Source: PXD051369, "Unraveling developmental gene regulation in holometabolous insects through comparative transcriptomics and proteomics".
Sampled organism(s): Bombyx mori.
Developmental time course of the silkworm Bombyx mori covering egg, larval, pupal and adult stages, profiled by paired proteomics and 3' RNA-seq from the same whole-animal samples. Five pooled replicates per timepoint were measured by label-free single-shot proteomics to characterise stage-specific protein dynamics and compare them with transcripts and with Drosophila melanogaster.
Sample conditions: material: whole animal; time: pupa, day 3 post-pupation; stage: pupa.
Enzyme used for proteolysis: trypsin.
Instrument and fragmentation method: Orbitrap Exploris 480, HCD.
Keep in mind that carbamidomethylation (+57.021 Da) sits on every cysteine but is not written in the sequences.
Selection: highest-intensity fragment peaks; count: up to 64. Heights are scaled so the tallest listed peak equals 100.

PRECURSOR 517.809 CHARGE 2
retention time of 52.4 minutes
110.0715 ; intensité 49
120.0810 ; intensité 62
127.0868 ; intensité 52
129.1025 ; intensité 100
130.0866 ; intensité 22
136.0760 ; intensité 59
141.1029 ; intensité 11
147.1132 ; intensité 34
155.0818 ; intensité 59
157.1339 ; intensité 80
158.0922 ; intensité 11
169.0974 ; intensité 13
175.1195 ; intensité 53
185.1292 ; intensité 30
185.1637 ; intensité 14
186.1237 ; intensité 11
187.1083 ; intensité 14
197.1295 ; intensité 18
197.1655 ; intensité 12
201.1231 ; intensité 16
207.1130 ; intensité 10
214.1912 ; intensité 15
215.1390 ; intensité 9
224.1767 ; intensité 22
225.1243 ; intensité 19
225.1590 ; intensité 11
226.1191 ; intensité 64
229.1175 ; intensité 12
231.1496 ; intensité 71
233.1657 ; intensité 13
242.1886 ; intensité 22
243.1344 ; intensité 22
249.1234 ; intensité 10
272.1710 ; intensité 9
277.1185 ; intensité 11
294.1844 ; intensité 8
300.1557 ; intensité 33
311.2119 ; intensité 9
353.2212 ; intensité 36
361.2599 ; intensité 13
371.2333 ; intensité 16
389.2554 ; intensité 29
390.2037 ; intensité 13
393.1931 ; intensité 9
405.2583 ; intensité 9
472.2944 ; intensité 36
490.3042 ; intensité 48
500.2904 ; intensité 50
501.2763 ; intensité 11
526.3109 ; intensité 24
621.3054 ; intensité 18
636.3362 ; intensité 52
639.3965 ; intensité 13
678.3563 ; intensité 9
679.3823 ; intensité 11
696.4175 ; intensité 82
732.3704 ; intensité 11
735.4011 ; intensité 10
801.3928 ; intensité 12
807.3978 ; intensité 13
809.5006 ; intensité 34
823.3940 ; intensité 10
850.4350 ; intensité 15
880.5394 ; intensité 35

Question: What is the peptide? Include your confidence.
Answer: GPALGLHTLR
Match confidence: high, 99%

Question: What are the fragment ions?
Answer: 696.42 [y6], 226.12 [b3], 155.08 [b2], 175.12 [y1], 127.09 [a2], 110.07 [imm. H], 880.54 [y8], 809.50 [y7], 389.26 [y3], 526.31 [y4], 639.40 [y5], 158.09 [y1-NH3], 405.26 [y7++]

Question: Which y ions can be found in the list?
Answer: y1, y3, y4, y5, y6, y7 and y8.